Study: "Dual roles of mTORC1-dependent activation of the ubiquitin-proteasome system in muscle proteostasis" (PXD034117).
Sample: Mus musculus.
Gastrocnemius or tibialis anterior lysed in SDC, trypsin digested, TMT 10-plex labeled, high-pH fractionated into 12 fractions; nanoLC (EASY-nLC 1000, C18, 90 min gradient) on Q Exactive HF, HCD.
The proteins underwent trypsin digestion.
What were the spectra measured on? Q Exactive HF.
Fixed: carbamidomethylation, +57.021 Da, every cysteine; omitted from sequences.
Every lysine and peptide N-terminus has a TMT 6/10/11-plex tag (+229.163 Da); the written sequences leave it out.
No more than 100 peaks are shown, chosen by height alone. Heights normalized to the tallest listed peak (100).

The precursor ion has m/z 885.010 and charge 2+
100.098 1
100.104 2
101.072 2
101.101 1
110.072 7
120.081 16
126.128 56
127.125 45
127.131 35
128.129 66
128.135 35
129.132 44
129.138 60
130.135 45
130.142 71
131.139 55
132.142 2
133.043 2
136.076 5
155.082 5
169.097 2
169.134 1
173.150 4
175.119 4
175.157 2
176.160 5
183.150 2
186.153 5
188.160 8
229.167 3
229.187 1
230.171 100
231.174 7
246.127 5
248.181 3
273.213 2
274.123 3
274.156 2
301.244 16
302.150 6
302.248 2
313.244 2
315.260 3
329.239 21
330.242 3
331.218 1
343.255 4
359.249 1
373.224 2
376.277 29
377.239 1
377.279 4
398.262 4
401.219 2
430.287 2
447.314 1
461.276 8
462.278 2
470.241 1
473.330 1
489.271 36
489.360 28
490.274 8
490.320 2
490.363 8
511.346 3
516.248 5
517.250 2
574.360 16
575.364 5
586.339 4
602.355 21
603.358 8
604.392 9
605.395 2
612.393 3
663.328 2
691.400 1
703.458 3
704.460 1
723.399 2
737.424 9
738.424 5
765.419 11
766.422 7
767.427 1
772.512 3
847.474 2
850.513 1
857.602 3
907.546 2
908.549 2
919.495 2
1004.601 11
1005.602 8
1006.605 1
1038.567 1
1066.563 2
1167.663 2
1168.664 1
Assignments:
376.277 y1
489.360 y2
604.392 y3
703.458 y4
907.546 y6
1004.601 y7
1167.663 y8
329.239 b1
489.271 b2
602.355 b3
765.419 b4
919.495 b6
1066.563 b7
359.249 y1-NH3
301.244 a1
461.276 a2
574.360 a3
737.424 a4
1038.567 a7
155.082 int PG
246.127 int CL-CO
274.123 int CL
302.150 int PGF
401.219 int PGFV
516.248 int PGFVD
120.081 F immonium
133.043 C(cam) immonium
136.076 Y immonium
230.171 cleaved tag
126.128 tag reporter
127.125 tag reporter
127.131 tag reporter
128.129 tag reporter
128.135 tag reporter
129.132 tag reporter
129.138 tag reporter
130.135 tag reporter
130.142 tag reporter
131.139 tag reporter
132.142 tag reporter isotope
231.174 cleaved tag isotope
302.248 a1 isotope
330.242 b1 isotope
377.279 y1 isotope
462.278 a2 isotope
490.274 b2 isotope
490.363 y2 isotope
517.250 int PGFVD isotope
575.364 a3 isotope
603.358 b3 isotope
605.395 y3 isotope
704.460 y4 isotope
738.424 a4 isotope
766.422 b4 isotope
767.427 b4 2nd isotope
908.549 y6 isotope
1005.602 y7 isotope
1006.605 y7 2nd isotope
1168.664 y8 isotope
First choice: VCLYPGFVDLK
Reliability: very high
Mods: only the fixed ones; Elemental formula: C78[13C]8H135N15[15N]2O20S; Theoretical neutral mass: 1767.9999 Da; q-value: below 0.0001; Protein match: Alpha-ketoglutarate-dependent dioxygenase alkB homolog 3 (Alkbh3, Q8K1E6); Protein positions: 90-100; Observed mass: 1768.005 Da; Residues whose order the peaks leave open: none